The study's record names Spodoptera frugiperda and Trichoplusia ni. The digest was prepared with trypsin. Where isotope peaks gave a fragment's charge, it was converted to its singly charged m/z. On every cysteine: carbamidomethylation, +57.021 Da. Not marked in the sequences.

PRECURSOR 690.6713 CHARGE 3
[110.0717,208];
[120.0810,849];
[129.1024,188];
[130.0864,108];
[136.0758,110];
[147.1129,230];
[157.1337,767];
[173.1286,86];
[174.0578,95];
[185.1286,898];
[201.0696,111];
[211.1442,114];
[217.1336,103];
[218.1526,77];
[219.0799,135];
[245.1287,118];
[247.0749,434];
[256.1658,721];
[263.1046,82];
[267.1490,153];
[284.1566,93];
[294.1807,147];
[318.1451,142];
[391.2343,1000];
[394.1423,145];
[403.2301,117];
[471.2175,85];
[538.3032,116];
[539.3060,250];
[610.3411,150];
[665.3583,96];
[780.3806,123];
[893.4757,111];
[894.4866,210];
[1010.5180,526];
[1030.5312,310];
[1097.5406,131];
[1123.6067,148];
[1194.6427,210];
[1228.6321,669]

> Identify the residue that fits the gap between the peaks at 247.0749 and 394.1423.
Taking the difference yields 147.0674, in agreement with phenylalanine (F), residue mass 147.0684.

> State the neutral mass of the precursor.
That works out to 2068.992 Da: (m/z − 1.00728) × 3.

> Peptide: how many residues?
The peptide is 18 residues long.

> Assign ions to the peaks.
110.0717 (imm(H)) | 120.0810 (imm(F)) | 129.1024 (y1-H2O) | 130.0864 (y1-NH3) | 136.0758 (imm(Y)) | 147.1129 (y1) | 218.1526 (y2) | 219.0799 (a2) | 247.0749 (b2) | 394.1423 (b3) | 403.2301 (y4) | 665.3583 (y6) | 893.4757 (y8) | 1030.5312 (y9) | 1228.6321 (y11)

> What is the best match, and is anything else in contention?
MDFFTSIPTHIDYVGQAK (99%)